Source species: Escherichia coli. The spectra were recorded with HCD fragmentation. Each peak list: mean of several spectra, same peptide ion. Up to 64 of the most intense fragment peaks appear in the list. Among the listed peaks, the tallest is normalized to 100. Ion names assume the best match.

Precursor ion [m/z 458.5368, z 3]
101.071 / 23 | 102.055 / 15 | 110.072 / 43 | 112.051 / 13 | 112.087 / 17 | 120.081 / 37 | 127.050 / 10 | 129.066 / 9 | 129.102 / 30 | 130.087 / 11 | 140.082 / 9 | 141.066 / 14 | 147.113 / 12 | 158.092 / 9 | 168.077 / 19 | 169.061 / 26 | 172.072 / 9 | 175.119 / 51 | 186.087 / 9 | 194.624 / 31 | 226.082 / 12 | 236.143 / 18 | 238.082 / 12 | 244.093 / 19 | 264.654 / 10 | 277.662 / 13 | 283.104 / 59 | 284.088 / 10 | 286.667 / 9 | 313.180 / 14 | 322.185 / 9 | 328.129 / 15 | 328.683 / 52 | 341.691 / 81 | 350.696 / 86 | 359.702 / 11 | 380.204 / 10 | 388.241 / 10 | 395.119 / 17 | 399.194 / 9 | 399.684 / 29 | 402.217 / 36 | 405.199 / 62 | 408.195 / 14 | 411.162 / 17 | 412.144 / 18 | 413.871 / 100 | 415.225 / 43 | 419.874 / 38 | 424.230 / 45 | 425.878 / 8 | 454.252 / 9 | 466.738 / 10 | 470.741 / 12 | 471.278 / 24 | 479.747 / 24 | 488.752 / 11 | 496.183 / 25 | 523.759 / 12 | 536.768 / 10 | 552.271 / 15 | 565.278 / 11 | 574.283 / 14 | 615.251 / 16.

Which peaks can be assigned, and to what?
{"175.119": "y1", "388.241": "y3", "194.624": "y3++", "399.684": "y7++", "186.087": "b2", "471.278": "y4-H3PO4", "236.143": "y4-H3PO4++", "286.667": "y5-H3PO4++", "322.185": "y6-H3PO4++", "350.696": "y7-H3PO4++", "424.230": "y8-H3PO4++", "488.752": "y9-H3PO4++", "574.283": "y11-H3PO4++", "168.077": "b2-H2O", "169.061": "b2-NH3", "283.104": "b3-NH3", "411.162": "b4-H2O", "412.144": "b4-NH3", "615.251": "b6-H2O", "101.071": "a1", "158.092": "a2", "425.878": "p-H3PO4+++", "102.055": "imm(E)", "112.087": "imm(R-NH3)", "120.081": "imm(F)"}

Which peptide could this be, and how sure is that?
#1 QGNEFGATT(ph)GRR: 90%
#2 QGNEFGAT(ph)TGRR: 5%
The fragments leave the site open.

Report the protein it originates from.
Adenylosuccinate synthetase (purA, P0A7D4), residues 294 to 305.

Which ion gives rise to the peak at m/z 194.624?
What appears at m/z 194.624 is y3++, namely the last 3 residues (GRR), charge 2+.

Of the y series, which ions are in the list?
y1, y3 and y7.

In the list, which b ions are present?
b2.